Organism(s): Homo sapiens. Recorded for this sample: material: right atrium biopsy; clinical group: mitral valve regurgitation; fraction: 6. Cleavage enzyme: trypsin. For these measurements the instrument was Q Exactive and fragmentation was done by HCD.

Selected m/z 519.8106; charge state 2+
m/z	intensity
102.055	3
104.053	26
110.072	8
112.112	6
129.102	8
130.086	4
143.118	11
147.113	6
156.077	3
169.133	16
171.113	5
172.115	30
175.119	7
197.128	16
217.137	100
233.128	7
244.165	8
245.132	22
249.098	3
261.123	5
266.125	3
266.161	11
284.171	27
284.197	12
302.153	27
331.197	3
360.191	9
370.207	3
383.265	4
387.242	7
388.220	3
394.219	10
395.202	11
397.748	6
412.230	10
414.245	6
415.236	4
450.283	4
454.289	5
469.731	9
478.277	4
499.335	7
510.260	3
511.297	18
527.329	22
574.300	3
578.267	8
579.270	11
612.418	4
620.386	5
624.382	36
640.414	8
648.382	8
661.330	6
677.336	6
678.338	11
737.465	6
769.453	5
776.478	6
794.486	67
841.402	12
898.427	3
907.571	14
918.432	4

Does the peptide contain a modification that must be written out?
The answer is no.

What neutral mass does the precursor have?
It is 1037.607 Da, since (m/z − 1.00728) × 2 gives that value.

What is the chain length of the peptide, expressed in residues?
Length: 9 residues.

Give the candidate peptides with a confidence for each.
MLGILVQHK [0.99]

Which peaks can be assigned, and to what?
ion	m/z
y1	147.113
y2	284.171
y3	412.230
y4	511.297
y5	624.382
y6	737.465
y7	794.486
y7++	397.748
y8	907.571
y8++	454.289
b2	245.132
b3	302.153
b4	415.236
y1-H2O	129.102
y1-NH3	130.086
y2-H2O	266.161
y3-H2O	394.219
y3-NH3	395.202
a2	217.137
a4	387.242
int LG-CO	143.118
int LG	171.113
int QH	266.125
int LGI	284.197
int GILV	383.265
int LVQH	478.277
immonium M	104.053
immonium H	110.072
Probably co-isolated: GRTVIIEQSWGSPK (3+, m/z 519.95): y2 244.165, y3 331.197, y4 388.220, b4 414.245, b5 527.329, y5 574.300, b6 640.414, y6 661.330, b7 769.453, y8 918.432